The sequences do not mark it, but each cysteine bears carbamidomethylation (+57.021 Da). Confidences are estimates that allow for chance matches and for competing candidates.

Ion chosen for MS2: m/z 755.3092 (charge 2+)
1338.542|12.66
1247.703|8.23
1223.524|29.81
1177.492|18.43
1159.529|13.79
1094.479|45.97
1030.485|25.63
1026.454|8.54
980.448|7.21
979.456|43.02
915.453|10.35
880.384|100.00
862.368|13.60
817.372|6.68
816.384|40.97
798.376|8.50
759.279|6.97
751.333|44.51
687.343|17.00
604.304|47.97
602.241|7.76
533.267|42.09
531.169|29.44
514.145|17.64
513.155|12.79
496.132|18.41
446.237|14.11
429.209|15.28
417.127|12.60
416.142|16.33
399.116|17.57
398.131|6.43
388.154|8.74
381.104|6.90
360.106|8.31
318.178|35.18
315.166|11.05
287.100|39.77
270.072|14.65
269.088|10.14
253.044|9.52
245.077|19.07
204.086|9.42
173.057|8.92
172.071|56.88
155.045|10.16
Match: NGDEDVEM(+15.99)ASQGNK - 0.99
Monoisotopic mass: 1508.6049 Da; Error: -0.7 ppm; Share of listed intensity explained: 87%; Bonds covered: 10 of 13; Protein: Hemerythrin-like domain-containing protein (RvY_17842-1, A0A1D1W3T7); Species: Ramazzottius varieornatus; Neutral mass: 1508.604 Da; Residues whose order the peaks leave open: N1-G2, G12-K14
Matched peaks: 155.05 (b2-NH3), 172.07 (b2), 173.06 (int GD), 245.08 (int DE), 269.09 (b3-H2O), 270.07 (b3-NH3), 287.10 (b3), 318.18 (y3), 360.11 (int DED), 398.13 (b4-H2O), 399.12 (b4-NH3), 416.14 (b4), 417.13 (int GDED), 429.21 (y4-NH3), 446.24 (y4), 513.16 (b5-H2O), 514.15 (b5-NH3), 531.17 (b5), 533.27 (y5), 604.30 (y6), 687.34 (y7-CH4SO), 751.33 (y7), 759.28 (b7), 816.38 (y8-CH4SO), 862.37 (y8-H2O), 880.38 (y8), 915.45 (y9-CH4SO), 979.46 (y9), 1030.49 (y10-CH4SO), 1094.48 (y10), 1159.53 (y11-CH4SO), 1223.52 (y11), 1338.54 (y12)

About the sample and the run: Species listed for the study: Ramazzottius varieornatus and Hypsibius exemplaris. Conditions of this sample: material: storage cells; treatment: starved 48 h. Digestion protease: trypsin. Fragmentation: HCD; instrument: Orbitrap Exploris 480.